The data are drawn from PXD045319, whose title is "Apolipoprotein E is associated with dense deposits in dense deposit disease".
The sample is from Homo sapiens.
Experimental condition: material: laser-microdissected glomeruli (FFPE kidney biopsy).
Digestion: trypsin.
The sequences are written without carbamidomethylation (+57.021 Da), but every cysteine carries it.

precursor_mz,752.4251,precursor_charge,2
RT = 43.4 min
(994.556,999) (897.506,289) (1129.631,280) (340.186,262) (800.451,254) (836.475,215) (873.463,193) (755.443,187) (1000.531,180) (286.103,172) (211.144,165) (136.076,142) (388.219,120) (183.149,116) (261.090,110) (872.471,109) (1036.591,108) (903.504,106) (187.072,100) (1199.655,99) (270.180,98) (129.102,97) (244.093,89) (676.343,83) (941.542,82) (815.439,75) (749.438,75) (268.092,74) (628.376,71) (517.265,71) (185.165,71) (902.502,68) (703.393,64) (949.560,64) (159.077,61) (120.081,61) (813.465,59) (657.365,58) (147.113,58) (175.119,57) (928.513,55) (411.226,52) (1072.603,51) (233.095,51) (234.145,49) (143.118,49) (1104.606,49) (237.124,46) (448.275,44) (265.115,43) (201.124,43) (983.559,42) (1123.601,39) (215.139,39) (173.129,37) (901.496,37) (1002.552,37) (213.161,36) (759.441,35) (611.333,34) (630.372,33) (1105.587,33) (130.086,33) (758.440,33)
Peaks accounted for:
147.11,y_1 +K
234.15,y_2 +S
703.39,y_7
800.45,y_8 +P
897.51,y_9 +P
994.56,y_10 +P
1123.60,y_11 +Q[+0.9840]
129.10,y_1-H2O
130.09,y_1-NH3
1105.59,y_11-H2O
143.12,a_2
340.19,internal PLQ[+0.9840]
Possible identities:
1) AVPLQ[+0.9840]PPPPLTSASK (95%)
Modified residues: deamidation on Q5 | Precursor error: +0.8 ppm | Share of listed intensity explained: 34% | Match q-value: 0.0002 | Source protein: Laminin subunit alpha-5 (LAMA5, O15230) | Location: 3011-3025 | Order not shown by the fragments: A1-L4, P9-A13